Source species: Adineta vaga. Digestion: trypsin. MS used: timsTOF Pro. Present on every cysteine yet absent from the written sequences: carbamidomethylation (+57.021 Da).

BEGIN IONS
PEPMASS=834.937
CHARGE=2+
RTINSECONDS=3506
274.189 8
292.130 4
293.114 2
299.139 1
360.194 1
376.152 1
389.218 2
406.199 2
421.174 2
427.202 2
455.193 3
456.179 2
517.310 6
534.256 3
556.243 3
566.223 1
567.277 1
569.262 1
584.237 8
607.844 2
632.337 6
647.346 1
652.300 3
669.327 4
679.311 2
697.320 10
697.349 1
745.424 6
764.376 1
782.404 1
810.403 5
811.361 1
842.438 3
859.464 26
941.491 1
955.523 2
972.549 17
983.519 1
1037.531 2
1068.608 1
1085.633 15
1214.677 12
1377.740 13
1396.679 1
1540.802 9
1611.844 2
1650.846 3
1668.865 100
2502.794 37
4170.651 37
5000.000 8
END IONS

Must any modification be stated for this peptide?
None to report.

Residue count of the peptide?
Length: 14 residues.

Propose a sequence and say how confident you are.
GAYYELINIDKDVR
How sure: 99%

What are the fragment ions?
y2 = 274.189 | y3 = 389.218 | y4 = 517.310 | y5 = 632.337 | y6 = 745.424 | y7 = 859.464 | y8 = 972.549 | y9 = 1085.633 | y10 = 1214.677 | y10(2+) = 607.844 | y11 = 1377.740 | y12 = 1540.802 | y13 = 1611.844 | b3 = 292.130 | b4 = 455.193 | b5 = 584.237 | b6 = 697.320 | b7 = 810.403 | b9 = 1037.531 | y7-17 = 842.438 | y8-17 = 955.523 | y9-17 = 1068.608 | b5-18 = 566.223 | b6-18 = 679.311 | a5 = 556.243 | a6 = 669.327 | precursor = 1668.865 | internal-YE = 293.114 | internal-YEL = 406.199 | internal-YYE = 456.179 | internal-YYEL = 569.262

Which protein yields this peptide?
alanine transaminase (EDS130_LOCUS27562, A0A814ZKE0, Adineta ricciae), residues 314 to 327 (shared; other genes: 3).

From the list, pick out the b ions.
b3, b4, b5, b6, b7 and b9.